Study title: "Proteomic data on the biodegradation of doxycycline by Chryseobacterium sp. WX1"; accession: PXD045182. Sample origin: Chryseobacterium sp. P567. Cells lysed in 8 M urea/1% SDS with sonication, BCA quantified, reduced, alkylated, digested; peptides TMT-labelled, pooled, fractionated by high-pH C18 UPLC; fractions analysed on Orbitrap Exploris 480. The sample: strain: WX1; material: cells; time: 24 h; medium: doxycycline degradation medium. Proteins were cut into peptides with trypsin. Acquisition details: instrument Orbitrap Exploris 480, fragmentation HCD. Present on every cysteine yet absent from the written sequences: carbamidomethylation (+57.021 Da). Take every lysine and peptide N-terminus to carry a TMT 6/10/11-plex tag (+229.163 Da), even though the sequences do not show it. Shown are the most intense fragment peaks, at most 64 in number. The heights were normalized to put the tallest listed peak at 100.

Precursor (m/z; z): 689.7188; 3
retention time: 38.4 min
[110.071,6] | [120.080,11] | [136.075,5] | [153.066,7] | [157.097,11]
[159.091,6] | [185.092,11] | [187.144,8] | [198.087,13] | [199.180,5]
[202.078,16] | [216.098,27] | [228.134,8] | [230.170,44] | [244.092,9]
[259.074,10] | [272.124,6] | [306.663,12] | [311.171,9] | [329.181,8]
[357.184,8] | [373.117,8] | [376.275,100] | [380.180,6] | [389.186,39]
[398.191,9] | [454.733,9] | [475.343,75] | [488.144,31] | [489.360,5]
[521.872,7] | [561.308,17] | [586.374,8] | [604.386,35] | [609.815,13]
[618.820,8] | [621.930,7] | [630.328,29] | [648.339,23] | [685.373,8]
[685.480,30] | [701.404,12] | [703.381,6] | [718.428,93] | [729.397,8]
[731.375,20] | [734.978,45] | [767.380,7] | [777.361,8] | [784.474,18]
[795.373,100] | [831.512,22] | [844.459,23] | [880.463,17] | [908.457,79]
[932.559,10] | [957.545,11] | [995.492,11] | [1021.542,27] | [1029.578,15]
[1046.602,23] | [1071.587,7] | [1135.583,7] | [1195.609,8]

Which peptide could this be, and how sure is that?
ETTSM(+15.99)LINTLNEVK
Match probability: 0.99

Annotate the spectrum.
| m/z | ion |
|---|---|
| 376.275 | y1 |
| 795.373 | b5 |
| 718.428 | y4 |
| 908.457 | b6 |
| 475.343 | y2 |
| 230.170 | tag ion |
| 604.386 | y3 |
| 630.328 | b4-H2O |
| 216.098 | internal-NT |
| 1021.542 | b7 |
| 648.339 | b4 |
| 1046.602 | y7 |
| 844.459 | b6-CH4SO |
| 831.512 | y5 |
| 731.375 | b5-CH4SO |
| 880.463 | a6 |
| 561.308 | b3 |
| 1029.578 | y7-NH3 |
| 198.087 | internal-NT-H2O |
| 701.404 | y4-NH3 |
| 957.545 | b7-CH4SO |
| 932.559 | y6 |
| 311.171 | internal-INT-H2O |
| 244.092 | internal-NE |
| 329.181 | internal-INT |
| 228.134 | internal-IN |
| 586.374 | y3-H2O |
| 777.361 | b5-H2O |
| 767.380 | a5 |
| 1135.583 | b8 |
| 1071.587 | b8-CH4SO |

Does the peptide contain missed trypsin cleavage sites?
Count: 0.

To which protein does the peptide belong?
Toxic anion resistance protein (EG352_19445, A0AAD1DX82, Chryseobacterium indologenes), residues 323 to 336 (other genes whose proteins hold it: 2).

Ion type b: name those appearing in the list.
b3, b4, b5, b6, b7 and b8.